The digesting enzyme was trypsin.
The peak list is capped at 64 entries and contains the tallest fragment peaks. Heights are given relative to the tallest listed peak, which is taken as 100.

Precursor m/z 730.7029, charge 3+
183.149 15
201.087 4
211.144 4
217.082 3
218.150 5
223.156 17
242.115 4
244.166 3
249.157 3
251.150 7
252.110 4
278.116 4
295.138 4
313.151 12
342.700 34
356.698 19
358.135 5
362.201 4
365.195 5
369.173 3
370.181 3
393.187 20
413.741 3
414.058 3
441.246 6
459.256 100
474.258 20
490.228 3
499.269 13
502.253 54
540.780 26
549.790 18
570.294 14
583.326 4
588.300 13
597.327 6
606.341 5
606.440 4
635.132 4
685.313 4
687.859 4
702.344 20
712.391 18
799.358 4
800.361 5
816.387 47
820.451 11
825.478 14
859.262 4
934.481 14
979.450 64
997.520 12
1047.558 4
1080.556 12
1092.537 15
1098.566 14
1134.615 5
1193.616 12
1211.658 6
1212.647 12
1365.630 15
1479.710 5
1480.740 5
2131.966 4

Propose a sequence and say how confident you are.
HINHPIIGDTLYNNEPGSAK, firm, 99%

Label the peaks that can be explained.
183.149 -> int. PI-CO | 211.144 -> int. PI | 217.082 -> int. DT | 218.150 -> y(2) | 223.156 -> a(2) | 242.115 -> int. PGS | 251.150 -> b(2) | 252.110 -> int. NH | 278.116 -> int. YN | 313.151 -> int. PGSA | 356.698 -> b(6)++ | 358.135 -> int. NNE | 362.201 -> y(4) | 365.195 -> b(3) | 441.246 -> y(5)-H2O | 459.256 -> y(5) | 474.258 -> a(4) | 490.228 -> y(9)++ | 499.269 -> b(9)++ | 502.253 -> b(4) | 540.780 -> b(10)-H2O++ | 549.790 -> b(10)++ | 570.294 -> y(6)-H2O | 588.300 -> y(6) | 597.327 -> b(11)-H2O++ | 685.313 -> y(7)-NH3 | 687.859 -> b(12)++ | 702.344 -> y(7) | 712.391 -> b(6) | 799.358 -> y(8)-NH3 | 816.387 -> y(8) | 825.478 -> b(7) | 979.450 -> y(9) | 997.520 -> b(9) | 1080.556 -> b(10)-H2O | 1092.537 -> y(10) | 1098.566 -> b(10) | 1211.658 -> b(11) | 1365.630 -> y(13)